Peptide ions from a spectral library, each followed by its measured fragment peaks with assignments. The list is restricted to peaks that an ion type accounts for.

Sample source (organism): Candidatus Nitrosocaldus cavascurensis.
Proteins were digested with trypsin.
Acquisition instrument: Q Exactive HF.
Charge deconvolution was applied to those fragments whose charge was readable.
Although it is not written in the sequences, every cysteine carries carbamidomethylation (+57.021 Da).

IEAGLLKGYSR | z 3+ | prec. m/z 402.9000
84.045	3 = imm(E-H2O)
84.081	6 = imm(K-NH3)
86.097	100 = imm(L/I)
102.055	3 = imm(E)
136.076	1 = imm(Y)
175.119	6 = y1
215.139	9 = a2
243.133	4 = b2
262.151	6 = y2
362.211	3 = y6++
425.214	16 = y3
474.270	1 = y9-NH3++
538.298	21 = y10-H2O++
723.415	5 = y6
1093.596	13 = y10
Probability correct: 99%

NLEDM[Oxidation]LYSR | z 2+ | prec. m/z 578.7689
84.045	4 = imm(E-H2O)
86.097	40 = imm(L/I)
87.056	7 = a1
88.040	30 = imm(D)
102.055	6 = imm(E)
136.075	4 = imm(Y)
175.119	10 = y1
200.139	100 = a2
211.107	6 = b2-NH3
228.134	24 = b2
262.151	15 = y2
357.176	8 = b3
425.213	18 = y3
538.298	12 = y4
621.335	15 = y5-CH4SO
685.336	9 = y5
736.362	27 = y6-CH4SO
800.358	30 = y6
865.403	58 = y7-CH4SO
911.390	6 = y7-H2O
929.400	49 = y7
Probability correct: 99%